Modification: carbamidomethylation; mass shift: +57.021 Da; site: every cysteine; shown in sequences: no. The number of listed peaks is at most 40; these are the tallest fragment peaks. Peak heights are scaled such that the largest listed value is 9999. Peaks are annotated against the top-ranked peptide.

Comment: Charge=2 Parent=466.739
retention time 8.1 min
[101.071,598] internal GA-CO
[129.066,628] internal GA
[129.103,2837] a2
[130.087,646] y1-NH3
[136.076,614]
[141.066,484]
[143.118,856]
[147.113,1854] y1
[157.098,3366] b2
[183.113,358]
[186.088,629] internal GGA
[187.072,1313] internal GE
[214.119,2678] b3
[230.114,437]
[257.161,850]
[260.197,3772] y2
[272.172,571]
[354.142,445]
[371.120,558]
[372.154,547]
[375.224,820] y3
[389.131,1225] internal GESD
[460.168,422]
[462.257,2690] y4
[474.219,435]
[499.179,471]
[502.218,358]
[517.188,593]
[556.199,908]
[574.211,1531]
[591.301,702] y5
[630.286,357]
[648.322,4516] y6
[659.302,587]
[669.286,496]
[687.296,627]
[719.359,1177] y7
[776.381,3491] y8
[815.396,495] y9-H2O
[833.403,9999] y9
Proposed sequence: VGGAGESDIK
ID confidence: high
Alternatives: none
Monoisotopic mass: 931.4611 Da
Intensity explained: 78%
Bonds covered: 9 of 9
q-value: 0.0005
Measured neutral mass: 931.463 Da
Cleavage: one end was not made by the enzyme
Stretches of unproven order: none

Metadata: The analysed material came from Arabidopsis thaliana. Anti-FLAG affinity purification of Pol V from T87 cells, anion exchange, filter-aided urea/IAA processing, trypsin digestion; C18 nanoLC 60 min gradient, Q Exactive data-dependent top 10 HCD. Sample conditions: strain: T87 cell line; material: cultured cells; genotype: stably expressing 3xFLAG-10xHis-NRPE1 and GFP; extract: anti-FLAG affinity purified Pol V complex; medium: JPL3 medium. Digestion protease: trypsin. The fragmentation method was HCD, and the measurements were made on Q Exactive.